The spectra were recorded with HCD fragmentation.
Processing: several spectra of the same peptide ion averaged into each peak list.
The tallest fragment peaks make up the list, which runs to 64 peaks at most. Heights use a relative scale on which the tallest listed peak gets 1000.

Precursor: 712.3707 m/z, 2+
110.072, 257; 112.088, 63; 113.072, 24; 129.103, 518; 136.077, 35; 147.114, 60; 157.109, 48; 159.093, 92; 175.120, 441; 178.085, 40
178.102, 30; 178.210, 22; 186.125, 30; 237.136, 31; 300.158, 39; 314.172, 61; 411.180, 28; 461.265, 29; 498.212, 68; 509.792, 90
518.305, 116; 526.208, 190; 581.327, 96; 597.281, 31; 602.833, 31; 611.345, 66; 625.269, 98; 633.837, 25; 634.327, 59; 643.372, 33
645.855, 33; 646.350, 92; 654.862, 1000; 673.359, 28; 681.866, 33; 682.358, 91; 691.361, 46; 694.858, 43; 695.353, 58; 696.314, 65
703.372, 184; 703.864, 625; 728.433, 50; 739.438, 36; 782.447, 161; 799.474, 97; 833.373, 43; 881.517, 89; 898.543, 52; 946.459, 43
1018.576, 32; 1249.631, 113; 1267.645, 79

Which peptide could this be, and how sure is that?
DSWHVAHIFRR (secure, 99%)

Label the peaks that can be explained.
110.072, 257 imm H; 112.088, 63 imm R-NH3; 113.072, 24 unassigned; 129.103, 518 unassigned; 136.077, 35 unassigned; 147.114, 60 unassigned; 157.109, 48 y1-H2O; 159.093, 92 imm W; 175.120, 441 y1; 178.085, 40 unassigned
178.102, 30 unassigned; 178.210, 22 unassigned; 186.125, 30 unassigned; 237.136, 31 int(HV); 300.158, 39 unassigned; 314.172, 61 unassigned; 411.180, 28 int(SWH); 461.265, 29 y3-NH3; 498.212, 68 a4; 509.792, 90 y8-NH3++
518.305, 116 y8++; 526.208, 190 b4; 581.327, 96 unassigned; 597.281, 31 unassigned; 602.833, 31 y9-NH3++; 611.345, 66 y9++; 625.269, 98 unassigned; 633.837, 25 unassigned; 634.327, 59 unassigned; 643.372, 33 unassigned
645.855, 33 y10-H2O++; 646.350, 92 y10-NH3++; 654.862, 1000 y10++; 673.359, 28 unassigned; 681.866, 33 unassigned; 682.358, 91 unassigned; 691.361, 46 unassigned; 694.858, 43 unassigned; 695.353, 58 unassigned; 696.314, 65 b6
703.372, 184 parent-H2O++; 703.864, 625 parent-NH3++; 728.433, 50 y5; 739.438, 36 unassigned; 782.447, 161 y6-NH3; 799.474, 97 y6; 833.373, 43 b7; 881.517, 89 y7-NH3; 898.543, 52 y7; 946.459, 43 b8
1018.576, 32 y8-NH3; 1249.631, 113 b10; 1267.645, 79 unassigned

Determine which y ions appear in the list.
y1, y5, y6, y7, y8, y9 and y10.

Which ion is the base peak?
Ion y10++ is the peak at m/z 654.862: the last 10 residues (SWHVAHIFRR), charge 2+.

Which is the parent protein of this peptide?
Uncharacterized oxidoreductase YhhX (yhhX, P46853), residues 27 to 37.

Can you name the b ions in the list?
b4, b6, b7, b8 and b10.